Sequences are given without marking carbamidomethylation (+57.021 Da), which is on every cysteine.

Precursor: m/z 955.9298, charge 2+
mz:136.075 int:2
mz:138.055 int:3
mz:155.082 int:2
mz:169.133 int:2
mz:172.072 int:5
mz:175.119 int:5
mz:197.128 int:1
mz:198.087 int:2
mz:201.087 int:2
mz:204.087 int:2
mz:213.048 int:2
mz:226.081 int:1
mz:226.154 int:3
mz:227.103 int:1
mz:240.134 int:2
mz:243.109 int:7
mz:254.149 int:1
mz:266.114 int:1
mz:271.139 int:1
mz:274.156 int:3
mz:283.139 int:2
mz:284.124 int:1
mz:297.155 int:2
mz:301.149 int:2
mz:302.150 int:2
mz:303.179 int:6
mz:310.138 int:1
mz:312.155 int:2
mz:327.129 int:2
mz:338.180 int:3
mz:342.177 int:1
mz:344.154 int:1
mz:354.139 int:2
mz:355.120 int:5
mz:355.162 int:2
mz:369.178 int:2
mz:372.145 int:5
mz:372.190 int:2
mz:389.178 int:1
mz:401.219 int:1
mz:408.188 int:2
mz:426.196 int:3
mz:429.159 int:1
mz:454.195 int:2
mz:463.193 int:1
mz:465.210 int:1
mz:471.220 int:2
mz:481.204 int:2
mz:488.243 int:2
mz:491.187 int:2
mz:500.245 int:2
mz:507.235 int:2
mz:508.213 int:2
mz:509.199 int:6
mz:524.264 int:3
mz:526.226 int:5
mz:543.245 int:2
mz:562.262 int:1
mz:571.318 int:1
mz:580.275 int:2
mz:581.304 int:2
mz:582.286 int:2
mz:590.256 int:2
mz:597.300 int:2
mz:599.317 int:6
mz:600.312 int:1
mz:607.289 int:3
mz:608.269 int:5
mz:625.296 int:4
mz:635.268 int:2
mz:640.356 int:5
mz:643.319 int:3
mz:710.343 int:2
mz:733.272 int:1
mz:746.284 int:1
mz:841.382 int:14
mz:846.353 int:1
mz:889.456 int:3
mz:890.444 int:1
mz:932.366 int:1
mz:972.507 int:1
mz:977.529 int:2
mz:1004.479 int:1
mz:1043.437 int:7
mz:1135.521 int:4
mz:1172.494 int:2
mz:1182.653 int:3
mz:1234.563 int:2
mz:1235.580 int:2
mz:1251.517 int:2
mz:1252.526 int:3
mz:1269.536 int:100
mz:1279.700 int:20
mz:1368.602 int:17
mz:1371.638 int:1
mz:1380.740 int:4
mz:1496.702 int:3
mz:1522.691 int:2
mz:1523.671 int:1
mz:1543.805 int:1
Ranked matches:
1. GNAEK(+43.01)VPESDMWWYR [90%]
PTMs: carbamylation on K5 | Elemental formula: C85H119N23O26S | Error: +1.7 ppm | Backbone bonds with an ion: 12 of 14 | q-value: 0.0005 | Protein: Alpha-2-macroglobulin (DPMN_107739, A0A9D4K7I7) | Position in protein: 1330-1344
Interpreted peaks: 175.119 (y1) | 338.180 (y2) | 524.264 (y3) | 710.343 (y4) | 841.382 (y5) | 1043.437 (y7) | 1172.494 (y8) | 1269.536 (y9) | 635.268 (y9^2+) | 1368.602 (y10) | 172.072 (b2) | 243.109 (b3) | 372.145 (b4) | 543.245 (b5) | 507.235 (y3-NH3) | 1251.517 (y9-H2O) | 1252.526 (y9-NH3) | 1522.691 (y11-NH3) | 226.081 (b3-NH3) | 354.139 (b4-H2O) | 355.120 (b4-NH3) | 526.226 (b5-NH3) | 625.296 (b6-NH3) | 426.196 (b8-NH3^2+) | 344.154 (a4) | 169.133 (int. VP-CO) | 197.128 (int. VP) | 201.087 (int. AE) | 227.103 (int. PE) | 283.139 (int. EK(+43.01)-H2O) | 301.149 (int. EK(+43.01)) | 372.190 (int. AEK(+43.01)) | 429.159 (int. PESD) | 746.284 (int. PESDMW) | 136.075 (imm. Y)

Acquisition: In terms of species, the sample is from Dreissena polymorpha. Protein digestion was performed with trypsin. The instrument was Q Exactive HF.